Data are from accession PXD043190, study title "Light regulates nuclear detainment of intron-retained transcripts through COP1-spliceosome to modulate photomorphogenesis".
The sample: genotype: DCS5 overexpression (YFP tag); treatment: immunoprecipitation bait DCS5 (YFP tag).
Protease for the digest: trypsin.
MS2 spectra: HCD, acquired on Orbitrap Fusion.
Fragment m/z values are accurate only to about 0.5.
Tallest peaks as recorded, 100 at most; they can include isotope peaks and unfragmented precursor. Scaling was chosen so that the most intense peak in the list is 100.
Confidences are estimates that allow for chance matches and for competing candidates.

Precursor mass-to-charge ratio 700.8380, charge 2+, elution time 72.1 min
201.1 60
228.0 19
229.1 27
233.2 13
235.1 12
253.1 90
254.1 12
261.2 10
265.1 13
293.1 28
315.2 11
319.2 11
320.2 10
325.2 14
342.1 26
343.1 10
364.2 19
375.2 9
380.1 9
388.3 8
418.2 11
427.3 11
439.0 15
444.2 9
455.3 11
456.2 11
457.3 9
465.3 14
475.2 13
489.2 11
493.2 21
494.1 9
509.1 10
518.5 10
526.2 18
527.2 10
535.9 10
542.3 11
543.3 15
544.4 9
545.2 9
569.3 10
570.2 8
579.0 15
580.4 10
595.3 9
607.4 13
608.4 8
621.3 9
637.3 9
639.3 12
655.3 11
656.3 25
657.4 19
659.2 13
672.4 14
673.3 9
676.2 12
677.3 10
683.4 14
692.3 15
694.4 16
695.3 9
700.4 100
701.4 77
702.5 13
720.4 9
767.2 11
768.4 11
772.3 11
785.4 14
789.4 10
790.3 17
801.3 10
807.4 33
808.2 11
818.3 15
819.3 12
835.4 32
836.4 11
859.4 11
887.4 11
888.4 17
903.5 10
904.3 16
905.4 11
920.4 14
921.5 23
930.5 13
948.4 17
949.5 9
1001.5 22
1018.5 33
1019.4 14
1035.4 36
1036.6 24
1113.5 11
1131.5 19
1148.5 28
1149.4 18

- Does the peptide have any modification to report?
  Modifications to report: none.

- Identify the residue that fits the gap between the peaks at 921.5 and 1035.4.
  Taking the difference yields 113.9, in agreement with asparagine (N), residue mass 114.0.

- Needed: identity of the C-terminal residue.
  Residue: serine (S).

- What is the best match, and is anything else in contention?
  SLYESNLNNLFS
Estimated confidence: very high, 99%
Other candidates: -

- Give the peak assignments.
  y2 at 253.1, b2 at 201.1, b9 at 1035.4, b9-NH3 at 1018.5, b7 at 807.4, b10 at 1148.5, b9 13C at 1036.6, b8 at 921.5, b4 at 493.2, b3 at 364.2, b10-NH3 at 1131.5, b10 13C at 1149.4, b6 at 694.4, a4 at 465.3, b9-NH3 13C at 1019.4, b4-H2O at 475.2, y2-H2O at 235.1, b7 13C at 808.2, b7-H2O at 789.4, b6 13C at 695.3, b4 13C at 494.1

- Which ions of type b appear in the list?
  b2, b3, b4, b6, b7, b8, b9 and b10.

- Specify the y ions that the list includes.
  y2.